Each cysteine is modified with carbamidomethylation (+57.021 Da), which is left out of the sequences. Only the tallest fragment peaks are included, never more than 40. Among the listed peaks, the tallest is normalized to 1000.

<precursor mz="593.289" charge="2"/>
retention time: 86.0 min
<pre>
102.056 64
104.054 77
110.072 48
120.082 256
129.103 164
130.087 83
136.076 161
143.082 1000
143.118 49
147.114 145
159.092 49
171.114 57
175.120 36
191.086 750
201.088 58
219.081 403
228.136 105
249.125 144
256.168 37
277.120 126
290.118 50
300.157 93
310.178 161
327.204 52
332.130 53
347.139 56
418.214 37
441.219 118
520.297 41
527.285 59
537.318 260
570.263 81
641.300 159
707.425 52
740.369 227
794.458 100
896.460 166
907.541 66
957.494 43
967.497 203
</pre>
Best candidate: SMAGVVAEMYK
Probability: 99%
Not ruled out: none close
Formula: C51H84N12O16S2
Calculated mass: 1184.5570 Da
Intensity explained: 61%
Cleavages seen: 9 of 10
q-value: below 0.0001
Protein match: Mitochondrial thiamine pyrophosphate carrier 1 (CRC1, Q5A967)
Residues: 143-153
Precursor neutral mass: 1184.563 Da
Ion assignments: immonium E 102.056 | immonium M 104.054 | y1-H2O 129.103 | y1-NH3 130.087 | immonium Y 136.076 | VA-CO internal 143.118 | y1 147.114 | VA internal 171.114 | a2 191.086 | AE internal 201.088 | b2 219.081 | AGV internal 228.136 | GVV internal 256.168 | b3 290.118 | VAE internal 300.157 | y2 310.178 | AGVV internal 327.204 | AEM internal 332.130 | b4 347.139 | y3 441.219 | y4 570.263 | y5 641.300 | y6 740.369 | y8 896.460 | y9 967.497

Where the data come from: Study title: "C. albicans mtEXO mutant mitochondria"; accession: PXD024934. Organism of origin: Candida albicans. Proteins were proteolysed with trypsin. Note that the data were acquired on LTQ Orbitrap Elite with HCD fragmentation.